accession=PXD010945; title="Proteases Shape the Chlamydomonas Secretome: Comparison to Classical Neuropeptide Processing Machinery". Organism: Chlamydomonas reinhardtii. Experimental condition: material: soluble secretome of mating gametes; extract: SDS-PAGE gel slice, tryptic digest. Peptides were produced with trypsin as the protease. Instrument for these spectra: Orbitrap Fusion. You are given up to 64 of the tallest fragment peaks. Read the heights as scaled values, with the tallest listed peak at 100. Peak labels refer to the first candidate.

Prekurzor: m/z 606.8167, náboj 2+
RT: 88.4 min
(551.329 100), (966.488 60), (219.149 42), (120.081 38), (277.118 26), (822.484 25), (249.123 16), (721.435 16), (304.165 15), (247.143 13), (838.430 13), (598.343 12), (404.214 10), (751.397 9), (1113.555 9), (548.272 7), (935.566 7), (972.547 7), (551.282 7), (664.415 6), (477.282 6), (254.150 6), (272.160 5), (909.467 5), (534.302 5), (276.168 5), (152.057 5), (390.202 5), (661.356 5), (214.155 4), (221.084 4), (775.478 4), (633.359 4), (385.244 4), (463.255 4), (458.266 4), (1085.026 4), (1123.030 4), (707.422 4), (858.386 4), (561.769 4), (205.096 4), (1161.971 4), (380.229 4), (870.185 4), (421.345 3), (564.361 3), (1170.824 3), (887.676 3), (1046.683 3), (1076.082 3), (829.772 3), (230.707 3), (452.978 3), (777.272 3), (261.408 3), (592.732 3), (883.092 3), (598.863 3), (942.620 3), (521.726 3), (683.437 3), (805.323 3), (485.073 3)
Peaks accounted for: 404.214 [y4], 551.282 [y5], 751.397 [y7], 838.430 [y8], 909.467 [y9], 966.488 [y10], 1113.555 [y11], 247.143 [b2], 304.165 [b3], 548.272 [y11-H2O(2+)], 219.149 [a2], 276.168 [a3], 120.081 [imm F]
Best candidate: VFGASSLFAADK
Probability: 99%
Other contenders: none found
Formula: C56H85N13O17 | Measured neutral mass: 1211.619 Da | Order not shown by the fragments: S6-L7, A9-K12